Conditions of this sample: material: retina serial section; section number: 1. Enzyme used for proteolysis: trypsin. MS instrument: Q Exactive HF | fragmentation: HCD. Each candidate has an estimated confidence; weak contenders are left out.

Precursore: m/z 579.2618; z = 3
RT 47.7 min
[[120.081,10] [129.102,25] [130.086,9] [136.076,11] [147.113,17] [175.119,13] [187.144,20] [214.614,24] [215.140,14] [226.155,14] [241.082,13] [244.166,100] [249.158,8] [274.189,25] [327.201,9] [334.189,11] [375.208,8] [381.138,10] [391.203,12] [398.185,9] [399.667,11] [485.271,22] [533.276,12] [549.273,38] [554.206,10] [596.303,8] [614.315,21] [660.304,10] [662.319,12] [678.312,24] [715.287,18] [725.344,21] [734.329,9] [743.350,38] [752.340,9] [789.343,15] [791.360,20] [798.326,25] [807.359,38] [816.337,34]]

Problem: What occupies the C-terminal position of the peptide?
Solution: That is lysine (K).

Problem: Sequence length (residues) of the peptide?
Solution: 15 residues in total.

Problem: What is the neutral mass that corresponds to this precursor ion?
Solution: Evaluating 3 × (m/z − 1.00728) gives 1734.764 Da.

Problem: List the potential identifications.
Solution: LM[Oxidation]HMADTIEEGTM[Oxidation]PK, probability 0.90; alternatively LMHM[Oxidation]ADTIEEGTM[Oxidation]PK, probability 0.10

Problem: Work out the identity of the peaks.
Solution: 129.102 y1-H2O, 130.086 y1-NH3, 147.113 y1, 187.144 int TI-CO, 215.140 int TI, 226.155 y2-H2O, 244.166 y2, 327.201 y3-CH4SO, 334.189 b3-CH4SO, 391.203 y3, 398.185 b3, 399.667 b7-H2O(2+), 485.271 y5-CH4SO, 549.273 y5, 614.315 y6-CH4SO, 660.304 y6-H2O, 678.312 y6, 715.287 b6, 752.340 b7-CH4SO, 789.343 y7-H2O, 798.326 b7-H2O, 807.359 y7, 816.337 b7

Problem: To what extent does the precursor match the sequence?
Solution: Taking 579.2615 as the calculated m/z, the error equals +0.5 ppm.